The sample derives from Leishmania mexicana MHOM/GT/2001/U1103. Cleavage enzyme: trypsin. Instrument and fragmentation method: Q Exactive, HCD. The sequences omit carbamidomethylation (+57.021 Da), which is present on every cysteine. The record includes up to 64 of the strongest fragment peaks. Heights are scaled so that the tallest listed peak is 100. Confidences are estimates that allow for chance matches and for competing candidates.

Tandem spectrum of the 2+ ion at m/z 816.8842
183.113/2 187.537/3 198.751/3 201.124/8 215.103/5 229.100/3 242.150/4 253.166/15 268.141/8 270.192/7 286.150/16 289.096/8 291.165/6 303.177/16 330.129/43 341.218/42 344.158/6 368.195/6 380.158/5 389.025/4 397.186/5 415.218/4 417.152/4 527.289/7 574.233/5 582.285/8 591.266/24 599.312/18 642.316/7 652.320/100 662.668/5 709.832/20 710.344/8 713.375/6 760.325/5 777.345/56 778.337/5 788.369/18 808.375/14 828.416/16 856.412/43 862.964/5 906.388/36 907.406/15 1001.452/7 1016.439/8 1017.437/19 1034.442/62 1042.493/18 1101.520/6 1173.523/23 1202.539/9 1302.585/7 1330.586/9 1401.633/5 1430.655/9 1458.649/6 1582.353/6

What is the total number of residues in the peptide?
Number of residues: 12.

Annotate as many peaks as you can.
303.18 [y2]; 591.27 [y4]; 777.35 [y5]; 906.39 [y6]; 1034.44 [y7]; 652.32 [y9^2]; 709.83 [y10^2]; 215.10 [b2]; 330.13 [b3]; 599.31 [b5]; 856.41 [b7]; 1042.49 [b8]; 1202.54 [b9]; 1330.59 [b10]; 1458.65 [b11]; 286.15 [y2-NH3]; 574.23 [y4-NH3]; 760.33 [y5-NH3]; 1016.44 [y7-H2O]; 1173.52 [y8-NH3]; 1401.63 [y10-NH3]; 582.29 [b5-NH3]; 710.34 [b6-NH3]; 828.42 [a7]; 1302.59 [a10]; 1430.66 [a11]; 808.38 [prec-NH3^2]; 270.19 [int LR]; 289.10 [int CQ]; 417.15 [int CQQ]; 527.29 [int LRQE]

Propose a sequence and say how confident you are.
VDDLRQEWCQQR 0.99

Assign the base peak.
The peak at m/z 652.320 is y9^2: the last 9 residues (LRQEWCQQR), charge 2+.

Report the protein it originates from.
Uncharacterized protein (LMXM_08_0960, E9AMH0), residues 57 to 68.

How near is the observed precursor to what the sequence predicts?
Calc. m/z 816.8810, error +3.9 ppm.

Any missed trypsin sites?
Cleavage was missed after R5, for a total of 1.